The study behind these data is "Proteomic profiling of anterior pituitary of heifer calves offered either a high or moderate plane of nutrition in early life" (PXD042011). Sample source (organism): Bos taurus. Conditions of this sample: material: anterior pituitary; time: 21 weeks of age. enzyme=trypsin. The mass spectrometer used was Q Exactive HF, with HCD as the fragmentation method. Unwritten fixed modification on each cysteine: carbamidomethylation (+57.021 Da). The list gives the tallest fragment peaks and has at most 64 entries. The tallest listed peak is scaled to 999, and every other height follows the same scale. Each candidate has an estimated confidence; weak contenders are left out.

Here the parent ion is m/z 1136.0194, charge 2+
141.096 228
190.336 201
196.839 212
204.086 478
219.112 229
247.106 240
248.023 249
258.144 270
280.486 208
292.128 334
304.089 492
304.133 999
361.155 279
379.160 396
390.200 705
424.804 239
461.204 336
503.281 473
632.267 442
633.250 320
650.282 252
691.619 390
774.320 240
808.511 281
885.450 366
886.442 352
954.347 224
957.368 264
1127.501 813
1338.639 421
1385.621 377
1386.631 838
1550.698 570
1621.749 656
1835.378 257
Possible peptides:
1. QYSVGDAPDYDRSQWLNEK [90%]
PTMs: none; Formula: C99H143N27O35; Calculated monoisotopic mass: 2270.0240 Da; Error: +0.1 ppm; Bonds covered: 7 of 18; Measured neutral mass: 2270.024 Da; Order taken from the database: Q1-Y2, V4-D6, P8-D9, Y10-W15, N17-K19
Peak identities: {"y2-H2O": 258.144, "b2": 292.128, "b3-H2O": 361.155, "b3": 379.160, "y3": 390.200, "b4-NH3": 461.204, "y4": 503.281, "b6-H2O": 632.267, "b6-NH3": 633.250, "b6": 650.282, "y7-H2O": 886.442, "precursor-NH3++": 1127.501, "y10": 1338.639, "y12": 1550.698, "y13": 1621.749}